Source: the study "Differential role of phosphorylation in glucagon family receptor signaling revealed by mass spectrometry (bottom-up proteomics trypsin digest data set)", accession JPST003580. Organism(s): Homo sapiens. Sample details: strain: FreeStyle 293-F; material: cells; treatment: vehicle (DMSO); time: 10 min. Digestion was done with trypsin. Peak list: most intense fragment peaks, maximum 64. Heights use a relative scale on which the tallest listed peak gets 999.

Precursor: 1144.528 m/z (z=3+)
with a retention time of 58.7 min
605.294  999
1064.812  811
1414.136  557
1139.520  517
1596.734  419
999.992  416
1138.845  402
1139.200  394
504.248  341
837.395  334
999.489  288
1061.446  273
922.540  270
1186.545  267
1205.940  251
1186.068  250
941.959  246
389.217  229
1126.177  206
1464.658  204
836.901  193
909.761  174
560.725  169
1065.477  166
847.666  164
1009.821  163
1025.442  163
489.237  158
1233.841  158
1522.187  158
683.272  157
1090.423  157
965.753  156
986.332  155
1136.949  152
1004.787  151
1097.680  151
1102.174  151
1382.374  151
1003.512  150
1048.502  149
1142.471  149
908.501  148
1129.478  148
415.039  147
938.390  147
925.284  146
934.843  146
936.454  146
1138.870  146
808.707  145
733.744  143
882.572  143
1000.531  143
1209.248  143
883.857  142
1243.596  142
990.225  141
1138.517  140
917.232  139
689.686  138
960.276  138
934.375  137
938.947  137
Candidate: [Carbamidomethyl]-AIFDTPDEDPNYNPLPEERPGGFAWGEGQR (confidence 35%)
Precursor neutral mass: 3430.562 Da
Explained peaks:
605.294  999 "b5+"
1064.812  811 "unknown"
1414.136  557 "y25++"
1139.520  517 "unknown"
1596.734  419 "unknown"
999.992  416 "unknown"
1138.845  402 "prec-NH3+++"
1139.200  394 "unknown"
504.248  341 "b4+"
837.395  334 "y15++ 13C"
999.489  288 "unknown"
1061.446  273 "b9+"
922.540  270 "unknown"
1186.545  267 "unknown"
1205.940  251 "unknown"
1186.068  250 "y21++"
941.959  246 "y17++"
389.217  229 "b3+"
1126.177  206 "unknown"
1464.658  204 "y26++"
836.901  193 "y15++"
909.761  174 "unknown"
560.725  169 "unknown"
1065.477  166 "unknown"
847.666  164 "unknown"
1009.821  163 "unknown"
1025.442  163 "unknown"
489.237  158 "y4+"
1233.841  158 "unknown"
1522.187  158 "y27++"
683.272  157 "unknown"
1090.423  157 "unknown"
965.753  156 "unknown"
986.332  155 "unknown"
1136.949  152 "unknown"
1004.787  151 "unknown"
1097.680  151 "unknown"
1102.174  151 "unknown"
1382.374  151 "unknown"
1003.512  150 "unknown"
1048.502  149 "unknown"
1142.471  149 "unknown"
908.501  148 "unknown"
1129.478  148 "unknown"
415.039  147 "unknown"
938.390  147 "unknown"
925.284  146 "unknown"
934.843  146 "unknown"
936.454  146 "unknown"
1138.870  146 "unknown"
808.707  145 "unknown"
733.744  143 "unknown"
882.572  143 "unknown"
1000.531  143 "unknown"
1209.248  143 "unknown"
883.857  142 "unknown"
1243.596  142 "y22++"
990.225  141 "unknown"
1138.517  140 "prec-H2O+++"
917.232  139 "unknown"
689.686  138 "unknown"
960.276  138 "unknown"
934.375  137 "unknown"
938.947  137 "unknown"